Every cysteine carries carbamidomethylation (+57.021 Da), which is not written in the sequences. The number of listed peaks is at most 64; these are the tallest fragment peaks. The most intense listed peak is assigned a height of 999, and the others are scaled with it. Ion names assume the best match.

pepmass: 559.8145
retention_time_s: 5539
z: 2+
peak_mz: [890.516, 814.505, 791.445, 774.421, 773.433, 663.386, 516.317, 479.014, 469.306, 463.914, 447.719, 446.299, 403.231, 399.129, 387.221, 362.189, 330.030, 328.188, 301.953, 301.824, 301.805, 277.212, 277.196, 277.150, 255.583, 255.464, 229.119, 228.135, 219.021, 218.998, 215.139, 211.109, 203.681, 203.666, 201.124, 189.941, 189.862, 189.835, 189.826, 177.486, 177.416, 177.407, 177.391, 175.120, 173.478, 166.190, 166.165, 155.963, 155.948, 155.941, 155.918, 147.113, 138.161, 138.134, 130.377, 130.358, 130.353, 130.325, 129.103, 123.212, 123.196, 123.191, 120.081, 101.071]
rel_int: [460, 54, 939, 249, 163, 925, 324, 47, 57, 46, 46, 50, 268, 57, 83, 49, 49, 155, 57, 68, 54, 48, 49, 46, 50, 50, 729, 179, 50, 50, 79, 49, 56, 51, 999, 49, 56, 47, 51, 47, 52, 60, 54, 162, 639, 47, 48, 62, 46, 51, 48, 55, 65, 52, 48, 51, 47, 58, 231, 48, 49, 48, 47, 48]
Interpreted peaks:
175.120  y1+ +R
403.231  y3+ +VE
516.317  y4+ +L
663.386  y5+ +F
791.445  y6+ +Q
890.516  y7+ +V
229.119  b2+ +DL
328.188  b3+ +V
773.433  y6-H2O+
774.421  y6-NH3+
387.221  y6-H2O++
211.109  b2-H2O+
201.124  a2+
228.135  internal VQ
101.071  immonium Q
120.081  immonium F
Best candidate: DLVQFLVER
Confidence: very high, 99%
Chemical formula: C51H83N13O15
Monoisotopic mass: 1117.6132 Da
Mass error: +1.2 ppm
Matched intensity: 64%
Bond coverage: 6 of 8
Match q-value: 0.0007
Measured neutral mass: 1117.614 Da
Order taken from the database: D1-L2, V7-E8

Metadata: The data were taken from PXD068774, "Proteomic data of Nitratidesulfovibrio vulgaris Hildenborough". The sample comes from Nitratidesulfovibrio vulgaris str. Hildenborough. Sample conditions: strain: Hildenborough DSM 644; material: whole cell pellet; treatment: no sulfamethoxazole; dose: 0 µM; medium: hydrogen, acetate, sulfate; time: day 31, late stationary phase; extract: tryptic digest of crude extract. Enzymatic digestion was performed using trypsin. Fragment spectra were generated by HCD and measured on Orbitrap Fusion.